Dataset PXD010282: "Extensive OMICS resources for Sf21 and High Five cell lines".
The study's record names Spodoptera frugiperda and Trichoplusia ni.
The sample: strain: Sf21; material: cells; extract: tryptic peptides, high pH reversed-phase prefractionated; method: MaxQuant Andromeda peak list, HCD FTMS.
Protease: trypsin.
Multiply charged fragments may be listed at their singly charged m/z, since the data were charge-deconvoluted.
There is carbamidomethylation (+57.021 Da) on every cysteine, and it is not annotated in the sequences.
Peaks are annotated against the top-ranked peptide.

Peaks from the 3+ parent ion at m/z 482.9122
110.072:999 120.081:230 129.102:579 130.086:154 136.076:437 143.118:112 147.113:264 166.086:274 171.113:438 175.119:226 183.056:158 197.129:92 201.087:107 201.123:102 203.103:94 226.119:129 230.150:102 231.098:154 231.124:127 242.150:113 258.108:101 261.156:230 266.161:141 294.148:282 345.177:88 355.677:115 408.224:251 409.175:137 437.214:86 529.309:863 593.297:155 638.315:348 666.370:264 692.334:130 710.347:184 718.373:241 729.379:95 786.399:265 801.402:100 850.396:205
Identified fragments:
  110.072 imm(H)
  120.081 imm(F)
  129.102 y1-H2O
  130.086 y1-NH3
  147.113 y1
  261.156 y2
  266.161 b2
  355.677 b6²⁺
  408.224 y3
  638.315 y5
  692.334 b6-H2O
  710.347 b6
Peptide call: KHTLDDVTEFNK (very high, 99%)
Modifications: none
Molecular formula: C63H99N17O22
Matched intensity: 40%
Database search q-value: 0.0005
Order taken from the database: K1-H2, T3-D6, T8-E9